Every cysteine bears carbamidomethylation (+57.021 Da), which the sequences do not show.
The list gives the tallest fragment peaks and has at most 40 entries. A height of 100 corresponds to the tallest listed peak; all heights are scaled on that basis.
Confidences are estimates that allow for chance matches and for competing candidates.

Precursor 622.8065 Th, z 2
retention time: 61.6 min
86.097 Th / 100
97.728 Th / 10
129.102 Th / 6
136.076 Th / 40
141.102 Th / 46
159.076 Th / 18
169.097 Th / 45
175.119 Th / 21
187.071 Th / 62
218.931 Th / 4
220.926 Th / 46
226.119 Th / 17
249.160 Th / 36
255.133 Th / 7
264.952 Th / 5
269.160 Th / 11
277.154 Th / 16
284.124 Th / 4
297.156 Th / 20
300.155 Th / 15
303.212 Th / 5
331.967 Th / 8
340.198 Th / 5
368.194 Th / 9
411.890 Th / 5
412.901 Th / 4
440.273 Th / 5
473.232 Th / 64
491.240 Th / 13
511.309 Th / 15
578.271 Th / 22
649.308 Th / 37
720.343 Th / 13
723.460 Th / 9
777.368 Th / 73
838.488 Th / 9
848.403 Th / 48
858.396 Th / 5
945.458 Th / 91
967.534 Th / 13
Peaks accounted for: L/I immonium (86.097), y10 (945.458), y8 (777.368), y10^2 (473.232), b2 (187.071), y9 (848.403), internal PA-CO (141.102), internal PA (169.097), y6 (649.308), y5 (578.271), y1 (175.119), internal PAGA (297.156), a2 (159.076), internal PAG (226.119), b3 (300.155), y7 (720.343), y4 (491.240), internal PAGAA (368.194)
Matches:
#1 DALPAGAASGMQR (prob. 99%)
Formula: C50H85N17O18S
Mass error: +0.4 ppm
Matched intensity: 73%
Bonds covered: 9 of 12
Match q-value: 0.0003
Protein: HMG box domain-containing protein (CHLRE_17g702650v5, A0A2K3CP12)
Measured neutral mass: 1243.598 Da

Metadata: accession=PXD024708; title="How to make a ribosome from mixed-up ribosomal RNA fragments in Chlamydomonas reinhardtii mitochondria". Species: Chlamydomonas reinhardtii. The digestion used trypsin. Data acquired on Q Exactive.